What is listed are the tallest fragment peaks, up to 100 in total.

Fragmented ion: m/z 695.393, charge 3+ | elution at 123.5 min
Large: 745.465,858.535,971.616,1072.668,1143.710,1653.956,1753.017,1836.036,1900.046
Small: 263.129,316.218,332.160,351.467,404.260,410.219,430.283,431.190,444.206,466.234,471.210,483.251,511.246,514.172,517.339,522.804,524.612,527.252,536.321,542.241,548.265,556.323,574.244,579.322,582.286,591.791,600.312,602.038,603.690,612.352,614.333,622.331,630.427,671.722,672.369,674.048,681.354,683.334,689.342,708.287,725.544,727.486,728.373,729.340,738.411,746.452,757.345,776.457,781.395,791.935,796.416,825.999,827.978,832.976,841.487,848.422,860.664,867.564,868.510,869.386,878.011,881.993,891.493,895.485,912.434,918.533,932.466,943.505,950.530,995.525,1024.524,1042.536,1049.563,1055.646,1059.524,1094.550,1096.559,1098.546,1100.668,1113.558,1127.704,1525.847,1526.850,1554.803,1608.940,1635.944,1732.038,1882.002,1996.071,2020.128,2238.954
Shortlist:
#1 AIM(+15.99)VKGVD(-18.01)EATIIDILTKR [0.55]
#2 AIM(+15.99)VKGVDE(-18.01)ATIIDILTKR [0.35]
#3 none of these [0.10]
Protein match: Annexin A1 (ANXA1, P04083) | Protein's organism: Homo sapiens | Observed mass: 2083.157 Da
Peak labels (first sequence): b3 (332.160); y3 (404.260); y4 (517.339); y5 (630.427); y6 (745.465); y7 (858.535); y16-NH3^2 (868.510); b17^2 (891.493); y17-CH4SO^2 (918.533); y17^2 (950.530); y8 (971.616); b11-CH4SO (1049.563); y9-NH3 (1055.646); y9 (1072.668); b11 (1113.558); y10 (1143.710); y14 (1525.847); y14 iso1 (1526.850); y15-H2O (1635.944); y15 (1653.956); y16 (1753.017); y17 (1900.046)

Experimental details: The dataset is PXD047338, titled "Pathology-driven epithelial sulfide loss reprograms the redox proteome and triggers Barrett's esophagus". The material is from Homo sapiens. Recorded for this sample: material: esophageal biopsy. Enzyme: trypsin. Spectra from timsTOF Pro 2.